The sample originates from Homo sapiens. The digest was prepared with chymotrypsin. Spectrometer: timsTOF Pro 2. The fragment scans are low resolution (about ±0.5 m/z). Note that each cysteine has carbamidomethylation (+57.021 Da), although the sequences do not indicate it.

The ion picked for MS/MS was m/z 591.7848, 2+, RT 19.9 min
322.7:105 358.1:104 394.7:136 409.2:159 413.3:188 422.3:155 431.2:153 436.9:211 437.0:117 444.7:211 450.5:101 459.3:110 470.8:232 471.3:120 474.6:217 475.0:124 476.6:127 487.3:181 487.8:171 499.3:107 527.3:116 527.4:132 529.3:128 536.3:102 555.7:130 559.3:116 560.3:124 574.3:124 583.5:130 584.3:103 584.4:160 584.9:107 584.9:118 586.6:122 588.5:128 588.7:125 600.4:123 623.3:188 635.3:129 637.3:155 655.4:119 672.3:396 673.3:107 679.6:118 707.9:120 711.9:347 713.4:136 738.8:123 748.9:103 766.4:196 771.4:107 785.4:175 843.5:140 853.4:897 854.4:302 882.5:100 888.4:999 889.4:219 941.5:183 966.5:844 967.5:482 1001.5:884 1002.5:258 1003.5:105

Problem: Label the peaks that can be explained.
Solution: 888.4 -> b8+; 853.4 -> y7+; 1001.5 -> b9+; 966.5 -> y8+; 967.5 -> y8+ iso1; 854.4 -> y7+ iso1; 1002.5 -> b9+ iso1; 889.4 -> b8+ iso1; 766.4 -> y6+; 637.3 -> y5+

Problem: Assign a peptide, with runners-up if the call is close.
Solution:
1. SELSERDAIY, probability 0.99

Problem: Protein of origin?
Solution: Pterin-4-alpha-carbinolamine dehydratase 2 (PCBD2, Q9H0N5), residues 53 to 62.

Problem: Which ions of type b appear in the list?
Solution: b8 and b9.

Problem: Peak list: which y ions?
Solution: y5, y6, y7 and y8.